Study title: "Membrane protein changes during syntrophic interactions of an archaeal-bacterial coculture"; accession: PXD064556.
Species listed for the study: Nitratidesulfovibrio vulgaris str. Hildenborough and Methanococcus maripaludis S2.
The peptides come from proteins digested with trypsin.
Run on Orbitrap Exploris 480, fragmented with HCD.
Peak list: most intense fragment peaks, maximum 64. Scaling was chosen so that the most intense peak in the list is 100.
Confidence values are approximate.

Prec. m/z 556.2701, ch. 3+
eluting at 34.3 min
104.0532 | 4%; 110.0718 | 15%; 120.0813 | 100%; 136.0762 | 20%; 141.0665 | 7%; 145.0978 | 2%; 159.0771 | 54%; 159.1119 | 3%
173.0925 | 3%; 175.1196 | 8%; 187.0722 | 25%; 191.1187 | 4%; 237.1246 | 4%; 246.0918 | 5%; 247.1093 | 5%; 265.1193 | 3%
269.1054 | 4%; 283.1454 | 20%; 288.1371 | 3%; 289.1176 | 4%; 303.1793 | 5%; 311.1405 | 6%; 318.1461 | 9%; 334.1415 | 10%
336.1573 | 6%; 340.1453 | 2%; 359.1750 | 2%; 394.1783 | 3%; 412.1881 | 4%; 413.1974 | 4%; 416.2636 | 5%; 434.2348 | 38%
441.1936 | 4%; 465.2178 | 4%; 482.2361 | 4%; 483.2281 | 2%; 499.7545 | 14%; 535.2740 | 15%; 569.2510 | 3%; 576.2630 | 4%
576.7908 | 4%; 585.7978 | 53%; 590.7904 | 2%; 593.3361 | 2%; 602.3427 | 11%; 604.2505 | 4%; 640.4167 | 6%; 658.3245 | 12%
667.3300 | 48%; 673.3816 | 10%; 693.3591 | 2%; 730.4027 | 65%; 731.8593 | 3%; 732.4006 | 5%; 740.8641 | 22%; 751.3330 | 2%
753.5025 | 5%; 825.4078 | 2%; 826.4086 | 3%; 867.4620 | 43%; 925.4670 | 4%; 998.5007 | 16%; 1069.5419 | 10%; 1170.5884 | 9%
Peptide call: DAFYTAMHGAWLQR - 99%
Modified residues: none; Theoretical neutral mass: 1665.7722 Da; Precursor error: +9.8 ppm; Share of listed intensity explained: 89%; Bonds covered: 12 of 13; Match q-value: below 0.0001; Neutral mass: 1665.788 Da
Matched peaks:
104.0532 | 4% imm M; 110.0718 | 15% imm H; 120.0813 | 100% imm F; 136.0762 | 20% imm Y; 141.0665 | 7% unknown; 145.0978 | 2% internal TA-28; 159.0771 | 54% a(2); 159.1119 | 3% unknown
173.0925 | 3% internal TA; 175.1196 | 8% y(1); 187.0722 | 25% b(2); 191.1187 | 4% unknown; 237.1246 | 4% internal YT-28; 246.0918 | 5% unknown; 247.1093 | 5% internal YT-18; 265.1193 | 3% internal YT
269.1054 | 4% internal MH; 283.1454 | 20% internal FY-28; 288.1371 | 3% unknown; 289.1176 | 4% unknown; 303.1793 | 5% y(2); 311.1405 | 6% internal FY; 318.1461 | 9% internal YTA-18; 334.1415 | 10% b(3)
336.1573 | 6% internal YTA; 340.1453 | 2% internal AMH; 359.1750 | 2% unknown; 394.1783 | 3% internal FYT-18; 412.1881 | 4% internal FYT; 413.1974 | 4% unknown; 416.2636 | 5% y(3); 434.2348 | 38% y(7)(2+)
441.1936 | 4% internal TAMH; 465.2178 | 4% unknown; 482.2361 | 4% unknown; 483.2281 | 2% internal AFYT; 499.7545 | 14% y(8)(2+); 535.2740 | 15% y(9)(2+); 569.2510 | 3% unknown; 576.2630 | 4% unknown
576.7908 | 4% y(10)-18(2+); 585.7978 | 53% y(10)(2+); 590.7904 | 2% unknown; 593.3361 | 2% unknown; 602.3427 | 11% y(4); 604.2505 | 4% unknown; 640.4167 | 6% unknown; 658.3245 | 12% y(11)-18(2+)
667.3300 | 48% y(11)(2+); 673.3816 | 10% y(5); 693.3591 | 2% unknown; 730.4027 | 65% y(6); 731.8593 | 3% y(12)-18(2+); 732.4006 | 5% unknown; 740.8641 | 22% y(12)(2+); 751.3330 | 2% unknown
753.5025 | 5% unknown; 825.4078 | 2% unknown; 826.4086 | 3% unknown; 867.4620 | 43% y(7); 925.4670 | 4% unknown; 998.5007 | 16% y(8); 1069.5419 | 10% y(9); 1170.5884 | 9% y(10)